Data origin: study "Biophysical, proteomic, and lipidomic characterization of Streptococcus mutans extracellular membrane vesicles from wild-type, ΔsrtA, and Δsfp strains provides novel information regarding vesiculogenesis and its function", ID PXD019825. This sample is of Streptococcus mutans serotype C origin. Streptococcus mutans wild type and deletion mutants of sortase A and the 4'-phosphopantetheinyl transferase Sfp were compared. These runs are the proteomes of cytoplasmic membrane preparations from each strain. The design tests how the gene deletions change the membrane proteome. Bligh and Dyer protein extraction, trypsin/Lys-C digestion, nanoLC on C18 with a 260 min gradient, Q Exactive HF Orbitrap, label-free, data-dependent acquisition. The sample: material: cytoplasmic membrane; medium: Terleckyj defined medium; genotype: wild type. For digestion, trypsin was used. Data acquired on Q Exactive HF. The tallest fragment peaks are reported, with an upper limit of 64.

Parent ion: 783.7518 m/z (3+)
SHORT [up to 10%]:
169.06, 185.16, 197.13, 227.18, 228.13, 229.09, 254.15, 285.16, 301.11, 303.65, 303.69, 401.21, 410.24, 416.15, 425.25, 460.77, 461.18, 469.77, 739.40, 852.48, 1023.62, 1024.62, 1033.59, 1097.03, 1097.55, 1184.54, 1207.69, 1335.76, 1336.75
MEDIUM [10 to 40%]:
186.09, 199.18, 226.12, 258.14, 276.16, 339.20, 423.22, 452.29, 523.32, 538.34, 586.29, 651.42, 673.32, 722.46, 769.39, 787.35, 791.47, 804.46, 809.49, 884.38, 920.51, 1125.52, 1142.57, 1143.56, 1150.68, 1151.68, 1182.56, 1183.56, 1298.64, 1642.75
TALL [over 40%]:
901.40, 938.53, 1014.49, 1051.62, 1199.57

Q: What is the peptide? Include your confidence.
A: KAPQIIASELVGQINNSYFEK (99%)

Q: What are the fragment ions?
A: 276.16 y2, 423.22 y3, 586.29 y4, 673.32 y5, 787.35 y6, 901.40 y7, 1014.49 y8, 1199.57 y10, 1298.64 y11, 425.25 b4, 538.34 b5, 651.42 b6, 809.49 b8, 938.53 b9, 469.77 b9++, 1051.62 b10, 1150.68 b11, 1207.69 b12, 1335.76 b13, 258.14 y2-H2O, 884.38 y7-NH3, 1125.52 y9-NH3, 791.47 b8-H2O, 920.51 b9-H2O, 460.77 b9-H2O++, 1033.59 b10-H2O, 1023.62 a10, 186.09 int(GQ), 199.18 int(II-CO), 226.12 int(PQ), 227.18 int(II), 228.13 int(IN), 229.09 int(NN), 285.16 int(VGQ), 339.20 int(PQI), 401.21 int(IASE), 410.24 int(APQI), 452.29 int(PQII), 523.32 int(PQIIA), 1024.62 a10 13C, 1151.68 b11 13C

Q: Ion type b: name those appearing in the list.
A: b4, b5, b6, b8, b9, b10, b11, b12 and b13.

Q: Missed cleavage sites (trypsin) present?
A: Yes: after K1 (1 in all).